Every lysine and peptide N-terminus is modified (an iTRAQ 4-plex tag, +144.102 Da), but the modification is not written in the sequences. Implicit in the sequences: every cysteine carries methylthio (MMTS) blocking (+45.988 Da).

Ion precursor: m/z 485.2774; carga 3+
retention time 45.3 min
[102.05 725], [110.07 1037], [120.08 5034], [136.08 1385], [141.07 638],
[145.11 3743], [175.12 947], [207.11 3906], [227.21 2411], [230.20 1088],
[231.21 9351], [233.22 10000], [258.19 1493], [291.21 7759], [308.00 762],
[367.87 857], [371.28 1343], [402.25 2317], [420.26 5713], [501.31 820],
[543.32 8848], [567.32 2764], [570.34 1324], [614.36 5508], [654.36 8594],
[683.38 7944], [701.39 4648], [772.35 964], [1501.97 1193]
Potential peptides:
1. LLGDASVSFEK [0.99]
PTMs: only the fixed ones
Monoisotopic mass: 1452.8068 Da
Error: +2.5 ppm
Explained intensity: 65%
Cleavages seen: 9 of 10
Order taken from the database: G3-D4
What each peak is: 291.21 [y1], 420.26 [y2], 567.32 [y3], 654.36 [y4], 258.19 [b1], 371.28 [b2], 543.32 [b4], 614.36 [b5], 701.39 [b6], 402.25 [y2-H2O], 683.38 [b6-H2O], 230.20 [a1], 102.05 [imm. E], 120.08 [imm. F], 145.11 [tag ion]

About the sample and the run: Species in the dataset: Triticum aestivum and Triticum turgidum subsp. durum. Amylase/trypsin inhibitors (ATIs) were silenced in common wheat (Bobwhite, by RNAi) and durum wheat (Svevo, by CRISPR-Cas9 editing), and controls and silenced lines were compared by several LC-MS/MS quantitation approaches. In this iTRAQ dataset each durum or common wheat repetition combined the control cultivar (two channels) and one silenced line (two channels) in a 4-plex, fractionated into 12 high-pH fractions. Sample details: material: wholemeal flour (grain); extract: total extractable protein (50% 1-propanol, Tris-HCl, DTT), tryptic peptides; itraq mix: control cultivar (114, 116) and ATI-silenced line (115, 117). The protease here was trypsin. Mass spectrometer used: Q Exactive HF.